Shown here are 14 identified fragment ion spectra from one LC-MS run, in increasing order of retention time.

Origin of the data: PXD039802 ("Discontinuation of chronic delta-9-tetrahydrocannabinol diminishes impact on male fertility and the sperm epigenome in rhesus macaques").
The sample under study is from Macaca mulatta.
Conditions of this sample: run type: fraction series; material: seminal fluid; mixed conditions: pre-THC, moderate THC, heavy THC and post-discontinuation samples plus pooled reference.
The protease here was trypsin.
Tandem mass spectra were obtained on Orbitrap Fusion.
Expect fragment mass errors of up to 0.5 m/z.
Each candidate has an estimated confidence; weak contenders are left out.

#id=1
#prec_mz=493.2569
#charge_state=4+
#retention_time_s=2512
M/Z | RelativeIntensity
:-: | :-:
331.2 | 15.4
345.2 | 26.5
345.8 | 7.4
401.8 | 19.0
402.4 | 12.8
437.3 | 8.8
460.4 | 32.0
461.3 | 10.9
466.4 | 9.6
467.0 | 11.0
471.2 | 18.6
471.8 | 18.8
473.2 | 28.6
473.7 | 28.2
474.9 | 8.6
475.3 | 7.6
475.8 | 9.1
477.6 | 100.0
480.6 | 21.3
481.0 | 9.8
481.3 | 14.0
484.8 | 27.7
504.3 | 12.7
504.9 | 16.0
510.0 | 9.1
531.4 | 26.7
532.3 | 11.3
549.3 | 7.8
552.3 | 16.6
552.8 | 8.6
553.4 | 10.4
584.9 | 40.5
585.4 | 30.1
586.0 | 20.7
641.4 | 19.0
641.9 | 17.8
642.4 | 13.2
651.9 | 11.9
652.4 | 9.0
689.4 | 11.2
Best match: [TMTpro]-SC[Carbamidomethyl]HLAM[Oxidation]APNHAVVSR - 99%
Interpreted peaks: 460.4 is y(4), 461.3 is y(4) isotope, 475.8 is y(9)^2, 531.4 is y(5), 532.3 is y(5) isotope, 549.3 is y(10)^2, 552.3 is b(2), 584.9 is y(11)^2, 641.4 is y(12)^2, 651.9 is b(9)^2, 689.4 is b(3)

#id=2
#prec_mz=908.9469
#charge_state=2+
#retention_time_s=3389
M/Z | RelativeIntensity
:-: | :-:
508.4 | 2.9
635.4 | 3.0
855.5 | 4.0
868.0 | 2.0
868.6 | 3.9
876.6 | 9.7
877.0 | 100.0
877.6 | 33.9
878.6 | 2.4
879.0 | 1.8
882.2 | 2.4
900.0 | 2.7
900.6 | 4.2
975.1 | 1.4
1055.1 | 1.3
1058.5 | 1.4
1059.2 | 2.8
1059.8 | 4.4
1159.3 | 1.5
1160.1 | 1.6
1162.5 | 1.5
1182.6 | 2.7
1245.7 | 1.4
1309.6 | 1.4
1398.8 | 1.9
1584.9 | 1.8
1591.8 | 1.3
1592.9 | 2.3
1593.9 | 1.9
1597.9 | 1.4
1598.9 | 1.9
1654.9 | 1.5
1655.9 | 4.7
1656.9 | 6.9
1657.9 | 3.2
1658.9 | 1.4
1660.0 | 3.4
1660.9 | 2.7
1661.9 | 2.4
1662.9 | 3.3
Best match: [TMTpro]-NSEGYC[Carbamidomethyl]FM[Oxidation]GK[TMTpro] - 90%
Interpreted peaks: 508.4 is y(2), 635.4 is b(3), 855.5 is b(5), 900.0 is parent-H2O^2, 1162.5 is b(7), 1182.6 is y(7), 1309.6 is b(8)

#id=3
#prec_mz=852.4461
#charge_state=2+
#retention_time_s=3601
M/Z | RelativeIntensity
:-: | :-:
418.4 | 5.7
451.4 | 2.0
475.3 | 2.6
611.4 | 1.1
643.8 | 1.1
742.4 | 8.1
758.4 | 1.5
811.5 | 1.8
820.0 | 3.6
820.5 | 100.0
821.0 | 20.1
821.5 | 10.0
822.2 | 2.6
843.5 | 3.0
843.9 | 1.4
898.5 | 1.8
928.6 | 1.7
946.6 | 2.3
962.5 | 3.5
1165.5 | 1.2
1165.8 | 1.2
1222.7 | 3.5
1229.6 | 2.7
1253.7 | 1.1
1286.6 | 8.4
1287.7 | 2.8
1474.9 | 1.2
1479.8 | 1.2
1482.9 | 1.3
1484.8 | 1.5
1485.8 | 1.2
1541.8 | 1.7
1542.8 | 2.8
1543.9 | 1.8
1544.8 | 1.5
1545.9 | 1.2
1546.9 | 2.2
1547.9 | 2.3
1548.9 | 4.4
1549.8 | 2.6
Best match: [TMTpro]-LGPGM[Oxidation]ADMC[Carbamidomethyl]K[TMTpro] - 85%
Interpreted peaks: 418.4 is b(1), 451.4 is y(1), 475.3 is b(2), 742.4 is y(3), 843.5 is parent-H2O^2, 962.5 is b(7), 1229.6 is y(8), 1286.6 is y(9), 1287.7 is y(9) isotope

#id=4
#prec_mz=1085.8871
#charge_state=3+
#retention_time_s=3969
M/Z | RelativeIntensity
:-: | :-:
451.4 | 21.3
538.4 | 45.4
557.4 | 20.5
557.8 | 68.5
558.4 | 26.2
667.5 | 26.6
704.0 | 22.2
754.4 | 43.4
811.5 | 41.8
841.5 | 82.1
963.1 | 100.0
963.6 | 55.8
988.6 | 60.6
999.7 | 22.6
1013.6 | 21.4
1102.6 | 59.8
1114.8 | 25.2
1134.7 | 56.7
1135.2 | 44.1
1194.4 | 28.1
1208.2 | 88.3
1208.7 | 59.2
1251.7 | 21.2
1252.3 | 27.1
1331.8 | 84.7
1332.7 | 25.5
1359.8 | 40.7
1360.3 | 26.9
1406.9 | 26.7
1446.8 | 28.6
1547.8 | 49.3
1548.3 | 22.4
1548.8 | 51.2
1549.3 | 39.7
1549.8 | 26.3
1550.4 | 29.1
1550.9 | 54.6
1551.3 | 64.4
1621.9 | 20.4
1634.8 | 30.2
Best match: [TMTpro]-YK[TMTpro]VDYESQSTDTQNFSSESK[TMTpro] - 99%
Interpreted peaks: 451.4 is y(1), 538.4 is y(2), 557.8 is b(4)^2, 667.5 is y(3), 704.0 is b(6)^2, 754.4 is y(4), 811.5 is b(8)^2, 841.5 is y(5), 963.1 is b(11)^2, 988.6 is y(6), 999.7 is b(3), 1013.6 is b(12)^2, 1102.6 is y(7), 1114.8 is b(4), 1134.7 is b(14)^2, 1208.2 is b(15)^2, 1251.7 is b(16)^2, 1331.8 is y(9), 1332.7 is y(9) isotope, 1359.8 is b(18)^2, 1406.9 is b(6), 1446.8 is y(10), 1547.8 is y(11), 1621.9 is b(8), 1634.8 is y(12)

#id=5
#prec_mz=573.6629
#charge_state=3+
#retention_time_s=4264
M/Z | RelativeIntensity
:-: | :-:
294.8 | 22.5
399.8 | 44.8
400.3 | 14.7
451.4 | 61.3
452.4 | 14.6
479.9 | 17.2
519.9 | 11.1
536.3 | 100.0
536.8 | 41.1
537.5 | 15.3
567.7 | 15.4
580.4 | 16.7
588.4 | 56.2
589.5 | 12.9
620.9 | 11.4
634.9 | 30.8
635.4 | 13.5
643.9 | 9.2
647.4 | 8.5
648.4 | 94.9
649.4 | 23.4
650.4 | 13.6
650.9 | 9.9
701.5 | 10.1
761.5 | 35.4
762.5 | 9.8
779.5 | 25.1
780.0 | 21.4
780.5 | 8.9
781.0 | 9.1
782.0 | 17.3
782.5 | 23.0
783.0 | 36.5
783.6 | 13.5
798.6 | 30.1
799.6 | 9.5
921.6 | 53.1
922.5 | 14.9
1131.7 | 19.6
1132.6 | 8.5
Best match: [TMTpro]-DLDIC[Carbamidomethyl]PLHK[TMTpro] - 99%
Interpreted peaks: 294.8 is y(2)^2, 399.8 is y(4)^2, 451.4 is y(1), 452.4 is y(1) isotope, 479.9 is y(5)^2, 536.3 is y(6)^2, 567.7 is parent-H2O^3, 588.4 is y(2), 589.5 is y(2) isotope, 634.9 is b(8)^2, 648.4 is b(3), 649.4 is b(3) isotope, 701.5 is y(3), 761.5 is b(4), 762.5 is b(4) isotope, 798.6 is y(4), 799.6 is y(4) isotope, 921.6 is b(5), 922.5 is b(5) isotope, 1131.7 is b(7), 1132.6 is b(7) isotope

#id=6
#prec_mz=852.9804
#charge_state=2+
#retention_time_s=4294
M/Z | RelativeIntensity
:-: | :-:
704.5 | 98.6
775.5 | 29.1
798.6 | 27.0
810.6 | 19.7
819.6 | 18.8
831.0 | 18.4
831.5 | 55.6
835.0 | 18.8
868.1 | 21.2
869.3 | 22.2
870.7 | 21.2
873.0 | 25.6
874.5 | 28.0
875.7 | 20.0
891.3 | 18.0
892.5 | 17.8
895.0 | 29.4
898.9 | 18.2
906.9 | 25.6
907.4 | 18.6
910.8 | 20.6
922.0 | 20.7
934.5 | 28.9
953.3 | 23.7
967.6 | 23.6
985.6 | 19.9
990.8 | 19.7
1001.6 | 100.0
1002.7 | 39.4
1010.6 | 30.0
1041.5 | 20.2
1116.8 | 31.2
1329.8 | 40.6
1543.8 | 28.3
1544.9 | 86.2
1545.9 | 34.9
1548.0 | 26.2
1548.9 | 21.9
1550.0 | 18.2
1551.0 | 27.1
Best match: [TMTpro]-AGGVDAVQTVTGGLR - 90%
Interpreted peaks: 704.5 is b(5), 775.5 is b(6), 831.5 is y(8), 874.5 is b(7), 875.7 is b(7) isotope, 985.6 is b(8)-NH3, 1001.6 is y(10), 1116.8 is y(11), 1329.8 is y(14)

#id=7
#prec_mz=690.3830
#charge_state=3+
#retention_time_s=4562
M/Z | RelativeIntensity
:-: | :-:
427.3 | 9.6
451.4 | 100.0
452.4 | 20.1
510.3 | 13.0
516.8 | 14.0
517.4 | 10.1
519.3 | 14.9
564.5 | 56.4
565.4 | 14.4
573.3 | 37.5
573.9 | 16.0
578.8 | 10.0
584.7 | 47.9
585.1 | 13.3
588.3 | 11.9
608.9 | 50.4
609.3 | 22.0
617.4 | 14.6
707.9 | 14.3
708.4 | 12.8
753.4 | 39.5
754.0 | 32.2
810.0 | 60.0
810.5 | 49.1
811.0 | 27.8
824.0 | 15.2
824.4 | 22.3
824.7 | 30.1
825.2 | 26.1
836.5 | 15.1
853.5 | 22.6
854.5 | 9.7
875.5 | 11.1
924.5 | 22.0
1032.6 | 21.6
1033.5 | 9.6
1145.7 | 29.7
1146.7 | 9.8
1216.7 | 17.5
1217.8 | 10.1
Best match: [TMTpro]-AVC[Carbamidomethyl]NSPVIAC[Carbamidomethyl]ELK[TMTpro] - 99%
Interpreted peaks: 427.3 is y(4)^2, 451.4 is y(1), 452.4 is y(1) isotope, 510.3 is y(6)-H2O^2, 516.8 is b(7)^2, 519.3 is y(6)^2, 564.5 is y(2), 565.4 is y(2) isotope, 573.3 is b(8)^2, 608.9 is b(9)^2, 617.4 is y(8)^2 or b(3)-H2O, 753.4 is b(11)^2, 810.0 is b(12)^2, 836.5 is b(5), 853.5 is y(4), 854.5 is y(4) isotope, 924.5 is y(5), 1032.6 is b(7), 1033.5 is b(7) isotope, 1145.7 is b(8), 1146.7 is b(8) isotope, 1216.7 is b(9), 1217.8 is b(9) isotope

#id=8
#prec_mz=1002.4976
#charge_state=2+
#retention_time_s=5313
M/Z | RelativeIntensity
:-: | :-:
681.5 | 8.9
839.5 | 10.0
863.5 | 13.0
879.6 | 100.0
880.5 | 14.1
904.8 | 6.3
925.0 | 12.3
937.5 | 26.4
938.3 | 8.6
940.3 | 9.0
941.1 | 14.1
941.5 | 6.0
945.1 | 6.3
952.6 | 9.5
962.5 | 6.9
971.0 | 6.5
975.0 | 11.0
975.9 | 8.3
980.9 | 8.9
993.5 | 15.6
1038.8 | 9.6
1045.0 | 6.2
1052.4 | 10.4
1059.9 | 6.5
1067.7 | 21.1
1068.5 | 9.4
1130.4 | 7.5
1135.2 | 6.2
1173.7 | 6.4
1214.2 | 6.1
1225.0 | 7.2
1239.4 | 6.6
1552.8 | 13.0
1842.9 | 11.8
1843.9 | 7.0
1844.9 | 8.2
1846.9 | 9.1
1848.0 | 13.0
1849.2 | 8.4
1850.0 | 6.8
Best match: [TMTpro]-FTQSALDC[Carbamidomethyl]MSVEVGR - 90%
Interpreted peaks: 681.5 is b(3), 839.5 is b(5), 937.5 is y(8), 938.3 is y(8) isotope, 952.6 is b(6), 993.5 is parent-H2O^2, 1052.4 is y(9), 1067.7 is b(7), 1068.5 is b(7) isotope, 1552.8 is y(14)

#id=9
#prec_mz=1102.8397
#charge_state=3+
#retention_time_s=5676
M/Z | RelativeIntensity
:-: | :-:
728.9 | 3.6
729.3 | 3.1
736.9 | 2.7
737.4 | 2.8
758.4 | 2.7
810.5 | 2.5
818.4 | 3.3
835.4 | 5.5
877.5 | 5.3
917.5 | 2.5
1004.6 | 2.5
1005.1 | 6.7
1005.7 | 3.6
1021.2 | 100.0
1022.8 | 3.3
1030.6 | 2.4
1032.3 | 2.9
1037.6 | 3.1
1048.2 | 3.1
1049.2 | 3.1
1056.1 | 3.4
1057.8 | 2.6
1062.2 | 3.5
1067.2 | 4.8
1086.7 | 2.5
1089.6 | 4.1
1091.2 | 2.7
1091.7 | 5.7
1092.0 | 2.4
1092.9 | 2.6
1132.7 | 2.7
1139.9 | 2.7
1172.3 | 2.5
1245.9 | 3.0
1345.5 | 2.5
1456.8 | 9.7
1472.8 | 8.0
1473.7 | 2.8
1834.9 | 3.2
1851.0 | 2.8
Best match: [TMTpro]-DFNPVC[Carbamidomethyl]GTDM[Oxidation]ITYPNEC[Carbamidomethyl]TLC[Carbamidomethyl]M[Oxidation]K[TMTpro] - 90%
Interpreted peaks: 736.9 is y(9)^2, 758.4 is y(3), 818.4 is y(10)^2, 877.5 is b(5), 1037.6 is b(6), 1132.7 is y(6), 1472.8 is y(9), 1473.7 is y(9) isotope, 1834.9 is b(13)

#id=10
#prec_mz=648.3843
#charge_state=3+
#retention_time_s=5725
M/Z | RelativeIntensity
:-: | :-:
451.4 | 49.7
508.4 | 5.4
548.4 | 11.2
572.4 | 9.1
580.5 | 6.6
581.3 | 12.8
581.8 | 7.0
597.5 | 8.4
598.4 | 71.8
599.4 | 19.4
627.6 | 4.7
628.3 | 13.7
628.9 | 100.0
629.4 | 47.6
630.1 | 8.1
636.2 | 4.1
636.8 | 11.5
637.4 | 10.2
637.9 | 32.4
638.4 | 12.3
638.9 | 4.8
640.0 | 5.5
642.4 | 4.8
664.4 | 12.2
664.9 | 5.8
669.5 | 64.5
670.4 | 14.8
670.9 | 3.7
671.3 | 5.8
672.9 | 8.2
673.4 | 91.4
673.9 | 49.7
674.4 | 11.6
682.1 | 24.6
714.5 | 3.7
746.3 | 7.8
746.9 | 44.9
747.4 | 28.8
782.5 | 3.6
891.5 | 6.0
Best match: [TMTpro]-EVVLEEGTIAFK[TMTpro] - 90%
Interpreted peaks: 451.4 is y(1), 572.4 is b(8)-H2O^2, 581.3 is b(8)^2 or y(2)-NH3, 598.4 is y(2), 599.4 is y(2) isotope, 628.9 is b(9)-H2O^2, 637.9 is b(9)^2, 664.4 is b(10)-H2O^2, 669.5 is y(3), 670.4 is y(3) isotope, 673.4 is b(10)^2, 746.9 is b(11)^2, 782.5 is y(4)

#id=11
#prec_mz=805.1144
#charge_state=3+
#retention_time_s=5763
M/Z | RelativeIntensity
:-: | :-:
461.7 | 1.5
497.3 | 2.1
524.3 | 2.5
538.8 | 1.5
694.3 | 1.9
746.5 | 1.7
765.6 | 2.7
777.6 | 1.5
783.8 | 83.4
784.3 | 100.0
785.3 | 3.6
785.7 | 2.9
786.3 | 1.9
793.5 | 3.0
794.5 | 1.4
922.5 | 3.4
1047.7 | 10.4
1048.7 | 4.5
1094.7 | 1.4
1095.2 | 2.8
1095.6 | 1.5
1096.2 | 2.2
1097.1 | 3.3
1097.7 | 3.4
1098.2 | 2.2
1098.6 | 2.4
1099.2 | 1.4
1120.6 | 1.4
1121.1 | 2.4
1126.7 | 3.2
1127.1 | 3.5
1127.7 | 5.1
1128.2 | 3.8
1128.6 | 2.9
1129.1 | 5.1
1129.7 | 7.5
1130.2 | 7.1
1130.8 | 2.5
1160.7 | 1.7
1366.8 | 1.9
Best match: [TMTpro]-MEEVEAM[Oxidation]LLPETLK[TMTpro]R - 90%
Interpreted peaks: 524.3 is y(6)^2, 694.3 is b(3), 793.5 is b(4), 794.5 is b(4) isotope, 922.5 is b(5), 1047.7 is y(6), 1048.7 is y(6) isotope, 1160.7 is y(7), 1366.8 is b(9)

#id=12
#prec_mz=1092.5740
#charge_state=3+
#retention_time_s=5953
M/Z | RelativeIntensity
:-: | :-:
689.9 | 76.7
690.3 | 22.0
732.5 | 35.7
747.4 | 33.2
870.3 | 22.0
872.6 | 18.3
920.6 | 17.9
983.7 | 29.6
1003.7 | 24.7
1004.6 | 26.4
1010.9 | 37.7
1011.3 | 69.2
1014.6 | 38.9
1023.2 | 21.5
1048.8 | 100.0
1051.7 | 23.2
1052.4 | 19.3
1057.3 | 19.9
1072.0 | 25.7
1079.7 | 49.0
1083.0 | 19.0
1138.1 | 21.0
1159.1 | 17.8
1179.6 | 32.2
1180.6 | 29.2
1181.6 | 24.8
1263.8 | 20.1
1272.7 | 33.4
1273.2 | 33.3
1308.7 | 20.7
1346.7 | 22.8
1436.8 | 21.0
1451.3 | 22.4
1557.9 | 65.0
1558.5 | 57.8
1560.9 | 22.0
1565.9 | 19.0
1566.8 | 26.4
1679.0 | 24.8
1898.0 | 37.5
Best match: [TMTpro]-AIQDGTIVLMGTYDDGATK[TMTpro]LNDEAR - 90%
Interpreted peaks: 689.9 is y(10)^2, 732.5 is b(4), 747.4 is y(11)^2, 872.6 is b(6)-H2O, 1003.7 is b(7), 1004.6 is b(17)-H2O^2, 1263.8 is y(21)-H2O^2, 1272.7 is y(21)^2, 1346.7 is b(10), 1898.0 is b(15)

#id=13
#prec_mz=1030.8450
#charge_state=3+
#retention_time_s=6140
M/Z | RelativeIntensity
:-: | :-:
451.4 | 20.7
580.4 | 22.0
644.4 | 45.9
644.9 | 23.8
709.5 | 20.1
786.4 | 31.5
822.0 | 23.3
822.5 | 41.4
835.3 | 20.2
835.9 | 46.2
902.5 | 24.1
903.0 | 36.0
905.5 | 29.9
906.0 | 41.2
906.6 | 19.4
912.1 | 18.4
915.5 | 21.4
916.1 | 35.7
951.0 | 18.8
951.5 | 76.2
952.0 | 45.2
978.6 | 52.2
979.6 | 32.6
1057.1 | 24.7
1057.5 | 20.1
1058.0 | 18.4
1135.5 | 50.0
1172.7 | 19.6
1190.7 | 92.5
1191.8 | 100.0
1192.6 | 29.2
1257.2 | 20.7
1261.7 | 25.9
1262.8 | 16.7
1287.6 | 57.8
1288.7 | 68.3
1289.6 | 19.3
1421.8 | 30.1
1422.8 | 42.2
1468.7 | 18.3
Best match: [TMTpro]-WQWETHDPWVC[Carbamidomethyl]APDGVLEEK[TMTpro] - 99%
Interpreted peaks: 451.4 is y(1), 580.4 is y(2), 644.4 is b(7)^2, 709.5 is y(3), 822.5 is y(4), 835.3 is b(10)^2, 902.5 is y(13)^2, 915.5 is b(11)^2, 951.0 is b(12)^2 or y(14)-H2O^2, 978.6 is y(6), 979.6 is y(6) isotope, 1057.1 is b(14)^2, 1135.5 is b(16)^2, 1172.7 is b(6) or y(8)-H2O, 1190.7 is y(8), 1191.8 is b(17)^2, 1261.7 is y(9), 1262.8 is y(9) isotope, 1287.6 is b(7), 1421.8 is y(10)

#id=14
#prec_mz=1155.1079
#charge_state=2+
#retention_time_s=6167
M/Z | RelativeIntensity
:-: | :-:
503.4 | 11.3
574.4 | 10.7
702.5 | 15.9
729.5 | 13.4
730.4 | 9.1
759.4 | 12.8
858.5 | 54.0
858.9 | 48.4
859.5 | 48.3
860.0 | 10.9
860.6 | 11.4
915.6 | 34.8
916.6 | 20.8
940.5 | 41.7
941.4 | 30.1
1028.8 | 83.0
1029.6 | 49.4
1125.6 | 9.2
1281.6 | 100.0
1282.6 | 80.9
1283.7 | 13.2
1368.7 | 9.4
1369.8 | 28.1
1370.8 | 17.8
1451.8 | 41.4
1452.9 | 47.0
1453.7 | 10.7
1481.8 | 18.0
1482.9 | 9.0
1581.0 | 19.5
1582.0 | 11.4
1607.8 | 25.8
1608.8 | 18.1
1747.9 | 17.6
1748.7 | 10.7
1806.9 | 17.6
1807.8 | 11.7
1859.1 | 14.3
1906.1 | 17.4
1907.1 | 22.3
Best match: [TMTpro]-VVAQGVGIPEDSIFTMADR - 99%
Interpreted peaks: 503.4 is b(2), 574.4 is b(3), 702.5 is b(4), 759.4 is b(5), 858.5 is b(6), 915.6 is b(7), 916.6 is b(7) isotope, 940.5 is y(8), 941.4 is y(8) isotope, 1028.8 is b(8), 1029.6 is b(8) isotope, 1281.6 is y(11), 1282.6 is y(11) isotope, 1369.8 is b(11), 1370.8 is b(11) isotope, 1451.8 is y(13), 1452.9 is y(13) isotope, 1607.8 is y(15), 1608.8 is y(15) isotope, 1806.9 is y(17), 1807.8 is y(17) isotope, 1906.1 is y(18), 1907.1 is y(18) isotope